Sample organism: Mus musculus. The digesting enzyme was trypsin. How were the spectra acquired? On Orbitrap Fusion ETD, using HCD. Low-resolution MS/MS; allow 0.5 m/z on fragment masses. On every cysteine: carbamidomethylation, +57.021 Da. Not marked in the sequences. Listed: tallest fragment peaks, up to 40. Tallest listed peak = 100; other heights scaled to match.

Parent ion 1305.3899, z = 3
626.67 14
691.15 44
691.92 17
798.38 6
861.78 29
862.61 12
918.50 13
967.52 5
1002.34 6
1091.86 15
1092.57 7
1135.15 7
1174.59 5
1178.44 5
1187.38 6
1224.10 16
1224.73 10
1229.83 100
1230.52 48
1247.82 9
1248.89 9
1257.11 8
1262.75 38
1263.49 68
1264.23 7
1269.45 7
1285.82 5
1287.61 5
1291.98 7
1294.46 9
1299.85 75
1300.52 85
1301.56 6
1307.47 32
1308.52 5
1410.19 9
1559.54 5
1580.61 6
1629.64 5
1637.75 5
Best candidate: IDGVEQLNNILVIGMTNRPDLIDEALLRPGRLEVK
Reliability: 0.60
Neutral mass: 3913.148 Da
Assigned peaks: 626.67 -> y11²⁺; 691.15 -> y12²⁺; 798.38 -> y7; 861.78 -> y15²⁺; 967.52 -> y17²⁺; 1091.86 -> y29³⁺; 1229.83 -> y33³⁺; 1410.19 -> y25²⁺; 1580.61 -> y28²⁺